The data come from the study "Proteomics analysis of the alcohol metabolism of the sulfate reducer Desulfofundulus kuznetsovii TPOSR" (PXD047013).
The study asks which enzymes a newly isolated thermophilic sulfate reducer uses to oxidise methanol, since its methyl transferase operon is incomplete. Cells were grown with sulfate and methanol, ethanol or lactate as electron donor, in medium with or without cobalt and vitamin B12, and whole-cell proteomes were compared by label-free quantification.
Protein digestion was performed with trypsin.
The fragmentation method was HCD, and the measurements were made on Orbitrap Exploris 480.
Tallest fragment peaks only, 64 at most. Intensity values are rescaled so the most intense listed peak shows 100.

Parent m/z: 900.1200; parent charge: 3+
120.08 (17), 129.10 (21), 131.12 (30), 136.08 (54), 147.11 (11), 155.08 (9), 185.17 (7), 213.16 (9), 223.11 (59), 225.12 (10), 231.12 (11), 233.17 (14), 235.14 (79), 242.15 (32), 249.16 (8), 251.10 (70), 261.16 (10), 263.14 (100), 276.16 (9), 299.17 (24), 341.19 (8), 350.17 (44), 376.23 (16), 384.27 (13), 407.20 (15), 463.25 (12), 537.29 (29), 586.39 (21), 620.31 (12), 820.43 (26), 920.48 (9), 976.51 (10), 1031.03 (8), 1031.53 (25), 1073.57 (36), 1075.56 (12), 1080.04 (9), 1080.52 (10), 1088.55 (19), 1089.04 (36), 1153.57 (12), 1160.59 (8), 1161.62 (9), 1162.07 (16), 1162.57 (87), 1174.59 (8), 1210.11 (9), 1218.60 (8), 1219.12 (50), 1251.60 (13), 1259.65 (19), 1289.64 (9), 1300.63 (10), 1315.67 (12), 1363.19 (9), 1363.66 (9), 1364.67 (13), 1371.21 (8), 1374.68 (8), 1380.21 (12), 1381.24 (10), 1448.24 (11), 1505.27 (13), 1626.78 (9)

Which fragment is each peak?
y(1) +K	147.11
y(2) +E	276.16
y(3) +M	407.20
y(5) +NV	620.31
y(7) +SL	820.43
y(9) +GV	976.51
y(10) +P	1073.57
y(10)^2	537.29
y(11) +S	1160.59
y(19)^2	1031.03
y(20)^2 +D	1088.55
y(21)^2 +F	1162.07
b(2) +VY	263.14
b(3) +I	376.23
y(1)-18	129.10
y(21)-17^2	1153.57
y(22)-17^2	1210.11
a(2)	235.14
int(SPGV)	341.19
imm F	120.08
imm Y	136.08

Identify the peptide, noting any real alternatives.
VYIFDTTLRDGEQSPGVSLNVMEK
Reliability: 99%
Other contenders: -

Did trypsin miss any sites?
1, C-terminal to R9.